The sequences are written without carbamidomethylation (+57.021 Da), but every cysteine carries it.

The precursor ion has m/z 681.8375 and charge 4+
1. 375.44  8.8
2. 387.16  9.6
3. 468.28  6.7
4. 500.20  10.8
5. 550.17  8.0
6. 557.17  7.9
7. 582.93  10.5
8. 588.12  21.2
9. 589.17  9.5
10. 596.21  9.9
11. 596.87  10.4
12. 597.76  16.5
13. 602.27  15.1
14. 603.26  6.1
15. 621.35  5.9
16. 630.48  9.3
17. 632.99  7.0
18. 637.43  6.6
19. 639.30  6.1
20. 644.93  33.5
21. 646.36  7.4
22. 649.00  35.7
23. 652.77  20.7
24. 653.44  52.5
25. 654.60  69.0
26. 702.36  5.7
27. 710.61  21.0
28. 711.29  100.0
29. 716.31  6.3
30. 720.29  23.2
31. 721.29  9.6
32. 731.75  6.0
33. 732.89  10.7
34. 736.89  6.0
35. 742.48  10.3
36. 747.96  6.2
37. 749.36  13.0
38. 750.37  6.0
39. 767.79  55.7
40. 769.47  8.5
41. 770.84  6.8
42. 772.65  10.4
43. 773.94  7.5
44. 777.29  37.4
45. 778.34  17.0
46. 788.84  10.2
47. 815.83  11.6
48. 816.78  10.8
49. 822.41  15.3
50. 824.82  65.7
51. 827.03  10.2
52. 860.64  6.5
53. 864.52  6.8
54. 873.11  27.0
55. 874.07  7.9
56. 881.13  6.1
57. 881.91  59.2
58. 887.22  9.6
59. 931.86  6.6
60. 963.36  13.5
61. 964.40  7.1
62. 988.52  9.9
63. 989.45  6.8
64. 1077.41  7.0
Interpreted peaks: 387.16 = y3, 602.27 = y5, 749.36 = y6, 597.76 = y9++, 654.60 = y10++, 711.29 = y11++, 767.79 = y12++, 824.82 = y13++, 550.17 = y13+++, 881.91 = y14++, 588.12 = y14+++, 742.48 = y18+++, 500.20 = b4, 557.17 = b5, 720.29 = b6, 777.29 = b7, 963.36 = b8, 1077.41 = b9, 596.21 = b10++, 652.77 = b11++, 988.52 = b16++, 603.26 = y5 iso1, 721.29 = b6 iso1, 750.37 = y6 iso1, 778.34 = b7 iso1, 964.40 = b8 iso1
Rank 1: DRLDGYGWNNLILRCEFSKPRD
Estimated confidence: confident, 99%
Modifications: only the fixed ones
Chemical formula: C119H182N36O36S
Calculated monoisotopic mass: 2723.3238 Da
Precursor mass error: -1.1 ppm
Matched intensity: 59%
Bonds covered: 13 of 21
Observed mass: 2723.321 Da
Stretches of unproven order: D1-D4, R14-E16, S18-K19, P20-D22

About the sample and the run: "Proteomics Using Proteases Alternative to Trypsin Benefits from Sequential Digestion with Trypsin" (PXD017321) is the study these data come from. Species sampled: Schizosaccharomyces pombe OY26. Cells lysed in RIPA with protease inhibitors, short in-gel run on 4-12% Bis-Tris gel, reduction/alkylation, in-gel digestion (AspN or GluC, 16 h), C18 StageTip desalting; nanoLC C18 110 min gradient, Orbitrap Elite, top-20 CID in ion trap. Conditions of this sample: strain: oy26; material: whole cell lysate; extract: in-gel digest with AspN. Digestion was done with Asp-N. Mass spectrometer LTQ Orbitrap Elite, fragmentation CID. Expect fragment mass errors of up to 0.5 m/z.